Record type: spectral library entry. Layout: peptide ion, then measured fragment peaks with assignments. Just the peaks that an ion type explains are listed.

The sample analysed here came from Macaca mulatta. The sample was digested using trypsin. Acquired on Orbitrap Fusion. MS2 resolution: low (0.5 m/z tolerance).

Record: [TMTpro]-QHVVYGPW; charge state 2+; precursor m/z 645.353
302.14 (34) = y2
359.13 (23) = y3
384.71 (8) = b4++
433.24 (5) = b1
466.25 (8) = b5++
494.72 (14) = b6++
522.20 (34) = y4
523.22 (5) = y4 isotope
543.23 (10) = b7++
570.32 (13) = b2
621.25 (20) = y5
636.26 (12) = precursor-H2O++
669.34 (33) = b3
670.27 (5) = b3 isotope
720.40 (5) = y6
768.46 (100) = b4
769.41 (13) = b4 isotope
857.35 (3) = y7
931.48 (60) = b5
932.48 (16) = b5 isotope
988.50 (70) = b6
989.45 (16) = b6 isotope
Reliability: confident